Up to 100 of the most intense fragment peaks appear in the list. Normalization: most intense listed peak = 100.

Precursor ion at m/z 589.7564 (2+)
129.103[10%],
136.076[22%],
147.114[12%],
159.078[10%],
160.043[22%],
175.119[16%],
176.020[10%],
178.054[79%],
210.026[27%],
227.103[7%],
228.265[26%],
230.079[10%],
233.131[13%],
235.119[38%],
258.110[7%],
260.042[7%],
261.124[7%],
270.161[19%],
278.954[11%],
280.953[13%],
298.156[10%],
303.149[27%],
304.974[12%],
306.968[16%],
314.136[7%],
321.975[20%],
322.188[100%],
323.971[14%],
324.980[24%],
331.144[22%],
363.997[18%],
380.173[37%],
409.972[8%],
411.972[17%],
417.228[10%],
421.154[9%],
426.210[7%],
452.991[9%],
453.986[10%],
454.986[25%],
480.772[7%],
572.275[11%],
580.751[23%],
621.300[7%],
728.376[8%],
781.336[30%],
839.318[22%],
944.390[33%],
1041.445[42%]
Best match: HPYC[Carbamidomethyl]SPDFR - 0.99
Modifications: carbamidomethylation on C4 | Calculated monoisotopic mass: 1177.4975 Da | Precursor error: +0.7 ppm | Residues whose order the peaks leave open: S5-D7
Matched peaks: Y immonium at 136.076; y1 at 175.119; b2 at 235.119; y2 at 322.188; b3-18 at 380.173; int. PYC[Carbamidomethyl] at 421.154; precursor-18^2 at 580.751; y5 at 621.300; y6 at 781.336; b7-18 at 839.318; y7 at 944.390; y8 at 1041.445

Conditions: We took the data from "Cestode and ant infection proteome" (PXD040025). The sample was obtained from Temnothorax nylanderi. The protease here was trypsin. Precursors were fragmented using HCD; instrument: Q Exactive HF.